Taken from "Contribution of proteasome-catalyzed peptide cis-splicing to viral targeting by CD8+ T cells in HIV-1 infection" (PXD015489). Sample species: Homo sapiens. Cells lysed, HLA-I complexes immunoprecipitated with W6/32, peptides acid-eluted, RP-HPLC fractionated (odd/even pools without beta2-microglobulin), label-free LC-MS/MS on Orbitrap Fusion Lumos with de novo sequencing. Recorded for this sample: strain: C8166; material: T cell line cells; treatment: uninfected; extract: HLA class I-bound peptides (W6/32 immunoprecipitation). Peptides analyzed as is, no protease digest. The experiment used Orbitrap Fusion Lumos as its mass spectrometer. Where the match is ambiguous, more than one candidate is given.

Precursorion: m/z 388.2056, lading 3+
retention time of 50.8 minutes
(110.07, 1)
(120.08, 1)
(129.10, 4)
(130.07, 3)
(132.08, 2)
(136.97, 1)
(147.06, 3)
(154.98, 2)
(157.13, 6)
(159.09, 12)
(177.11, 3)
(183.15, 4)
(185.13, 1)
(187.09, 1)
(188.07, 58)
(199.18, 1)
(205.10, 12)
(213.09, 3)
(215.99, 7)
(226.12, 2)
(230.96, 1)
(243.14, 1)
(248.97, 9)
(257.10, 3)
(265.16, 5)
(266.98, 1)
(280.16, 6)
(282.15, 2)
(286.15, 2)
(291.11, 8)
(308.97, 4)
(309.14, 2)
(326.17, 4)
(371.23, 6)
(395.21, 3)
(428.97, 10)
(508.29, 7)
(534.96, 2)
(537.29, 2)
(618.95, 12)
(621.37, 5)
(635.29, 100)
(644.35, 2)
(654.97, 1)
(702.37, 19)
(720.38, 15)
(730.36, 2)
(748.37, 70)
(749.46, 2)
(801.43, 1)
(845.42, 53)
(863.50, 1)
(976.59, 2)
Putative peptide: REHPDLPLW
Certainty: 99%
Formula: C54H79N15O14
Precursor mass error: +1.6 ppm
Bonds covered: 4 of 8
From protein: PHD finger protein 20 (PHF20, Q9BVI0)
Position in protein: 769-777
Neutral mass: 1161.595 Da
Peak assignments:
ion	m/z
immonium H	110.07
immonium W	159.09
y1-18	187.09
y1	205.10
internal PD	213.09
b2	286.15
b5-18(2+)	309.14
internal PDL	326.17
a3	395.21
b5	635.29
a6	720.38
b6-18	730.36
b6	748.37